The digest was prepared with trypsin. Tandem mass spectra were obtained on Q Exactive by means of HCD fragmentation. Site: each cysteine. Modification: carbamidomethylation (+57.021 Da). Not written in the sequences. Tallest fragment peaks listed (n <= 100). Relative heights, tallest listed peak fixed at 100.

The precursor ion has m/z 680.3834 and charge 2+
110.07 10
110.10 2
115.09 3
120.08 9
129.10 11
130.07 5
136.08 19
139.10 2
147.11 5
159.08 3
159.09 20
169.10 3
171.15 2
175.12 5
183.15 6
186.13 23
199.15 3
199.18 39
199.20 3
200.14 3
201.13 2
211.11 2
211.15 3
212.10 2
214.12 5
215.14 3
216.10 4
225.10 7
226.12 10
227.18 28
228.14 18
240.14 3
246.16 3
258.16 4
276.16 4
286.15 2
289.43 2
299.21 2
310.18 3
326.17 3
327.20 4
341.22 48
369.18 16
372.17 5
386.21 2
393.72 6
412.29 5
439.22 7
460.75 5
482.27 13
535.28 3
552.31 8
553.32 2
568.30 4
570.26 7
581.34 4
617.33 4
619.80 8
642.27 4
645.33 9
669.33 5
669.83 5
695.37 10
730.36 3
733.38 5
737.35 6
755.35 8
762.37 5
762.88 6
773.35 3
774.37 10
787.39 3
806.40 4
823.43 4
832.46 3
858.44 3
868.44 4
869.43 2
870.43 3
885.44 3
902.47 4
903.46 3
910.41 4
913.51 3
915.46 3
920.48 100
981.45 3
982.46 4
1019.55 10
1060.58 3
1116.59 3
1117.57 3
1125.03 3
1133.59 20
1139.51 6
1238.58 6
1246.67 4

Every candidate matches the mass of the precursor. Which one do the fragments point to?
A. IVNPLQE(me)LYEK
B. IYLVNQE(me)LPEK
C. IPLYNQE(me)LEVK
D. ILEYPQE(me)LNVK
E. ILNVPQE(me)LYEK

Candidate E. Tally of matched b and y ions: 8 for A, 3 for B, 3 for C, 4 for D and 13 for E.

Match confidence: high
Peak annotations: y1-H2O 129.10, imm(Y) 136.08, y1 147.11, internal-NV-CO 186.13, a2 199.18, internal-LN-CO 200.14, internal-NV 214.12, internal-PQ 226.12, b2 227.18, internal-LN 228.14, y2 276.16, internal-LNV 327.20, b3 341.22, internal-PQE(me) 369.18, y3 439.22, y7^2 460.75, internal-PQE(me)L 482.27, y4-NH3 535.28, y4 552.31, internal-PQE(me)LY 645.33, y5 695.37, internal-PQE(me)LYE 774.37, y6-NH3 806.40, y6 823.43, y7-H2O 902.47, y7-NH3 903.46, y7 920.48, y8 1019.55, y9 1133.59, y10 1246.67